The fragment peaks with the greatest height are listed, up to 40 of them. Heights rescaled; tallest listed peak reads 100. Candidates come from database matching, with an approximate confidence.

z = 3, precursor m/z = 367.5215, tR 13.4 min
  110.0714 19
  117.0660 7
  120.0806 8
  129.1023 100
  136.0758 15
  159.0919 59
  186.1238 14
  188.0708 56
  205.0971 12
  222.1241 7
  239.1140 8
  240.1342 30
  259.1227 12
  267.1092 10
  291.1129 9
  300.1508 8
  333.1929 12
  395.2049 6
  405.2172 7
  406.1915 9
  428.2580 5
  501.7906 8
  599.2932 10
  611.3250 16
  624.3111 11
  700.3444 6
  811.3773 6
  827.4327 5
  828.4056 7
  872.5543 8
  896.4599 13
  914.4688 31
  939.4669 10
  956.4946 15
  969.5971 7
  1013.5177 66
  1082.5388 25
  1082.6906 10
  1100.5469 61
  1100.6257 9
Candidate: SGKQTHEKW
Estimated confidence: secure, 99%
Mods: none | Theoretical neutral mass: 1099.5411 Da | Error: +1.5 ppm | Intensity explained: 44% | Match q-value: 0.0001 | Stretches of unproven order: H6-E7
Labelled peaks: 110.07 (imm(H)) | 117.07 (a2) | 159.09 (imm(W)) | 205.10 (y1) | 300.15 (y4^2+) | 333.19 (y2) | 395.20 (internal HEK) | 406.19 (y6-NH3^2+) | 599.29 (y4) | 700.34 (y5) | 811.38 (y6-NH3) | 828.41 (y6) | 896.46 (b8) | 939.47 (y7-NH3) | 956.49 (y7) | 1013.52 (y8) | 1100.55 (precursor)

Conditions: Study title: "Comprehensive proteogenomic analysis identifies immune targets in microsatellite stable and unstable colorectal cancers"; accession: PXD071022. The sample material stems from Homo sapiens. Sample conditions: material: primary tumor tissue (colon); clinical group: colorectal adenocarcinoma; extract: HLA class I peptides (W6/32 immunoprecipitation). No digest: the peptides were measured without adding a protease. Spectra from Orbitrap Ascend.